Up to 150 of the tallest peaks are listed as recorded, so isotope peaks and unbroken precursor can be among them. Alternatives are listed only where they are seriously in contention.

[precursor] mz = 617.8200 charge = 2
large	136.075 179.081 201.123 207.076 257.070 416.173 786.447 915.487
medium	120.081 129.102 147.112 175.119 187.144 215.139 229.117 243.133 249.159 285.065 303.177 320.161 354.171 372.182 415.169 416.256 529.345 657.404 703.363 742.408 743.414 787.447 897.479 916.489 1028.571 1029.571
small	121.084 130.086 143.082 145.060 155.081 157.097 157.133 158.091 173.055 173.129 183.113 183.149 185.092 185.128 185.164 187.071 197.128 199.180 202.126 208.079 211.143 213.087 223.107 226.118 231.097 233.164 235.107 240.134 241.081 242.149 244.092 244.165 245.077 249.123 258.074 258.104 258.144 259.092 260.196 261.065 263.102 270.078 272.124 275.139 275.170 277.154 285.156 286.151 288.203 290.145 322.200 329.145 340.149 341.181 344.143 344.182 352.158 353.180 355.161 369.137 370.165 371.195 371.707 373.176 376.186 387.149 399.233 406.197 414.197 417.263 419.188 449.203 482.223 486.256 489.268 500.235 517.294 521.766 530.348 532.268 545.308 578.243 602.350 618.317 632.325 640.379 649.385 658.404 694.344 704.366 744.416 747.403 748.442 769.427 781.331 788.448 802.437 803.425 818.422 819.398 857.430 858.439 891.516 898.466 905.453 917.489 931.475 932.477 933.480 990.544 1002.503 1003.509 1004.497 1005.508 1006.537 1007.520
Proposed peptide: [+43.0058]-YIEEQLLQR, secure, 99%
Mods: carbamylation on the N-terminus | Matched intensity: 36% | Bonds covered: 7 of 8 | Precursor neutral mass: 1233.625 Da
Assignments:
- y1, 175.119
- y2, 303.177
- y4, 529.345
- y5, 657.404
- y6, 786.447
- y7, 915.487
- y8, 1028.571
- b1, 207.076
- b2, 320.161
- b3, 449.203
- b4, 578.243
- y1-NH3, 158.091
- y2-NH3, 286.151
- y3-NH3, 399.233
- y5-NH3, 640.379
- y6-NH3, 769.427
- y7-H2O, 897.479
- y7-NH3, 898.466
- a1, 179.081
- int EQL-H2O, 353.180
- int EEQ-H2O, 369.137
- int EQL, 371.195
- int EEQ, 387.149
- int IEEQ, 500.235
- immonium Y, 136.075
- b1 13C, 208.079
- y4 13C, 530.348
- y5 13C, 658.404
- y6 13C, 787.447
- y6 13C2, 788.448
- y7 13C, 916.489
- y7 13C2, 917.489
- y8 13C, 1029.571

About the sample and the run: Species sampled: Homo sapiens. Sample details: run type: fraction series; strain: HEK293; material: cells; dose: 250 µg peptide; fraction: 01. Protease: trypsin. Ions fragmented via HCD.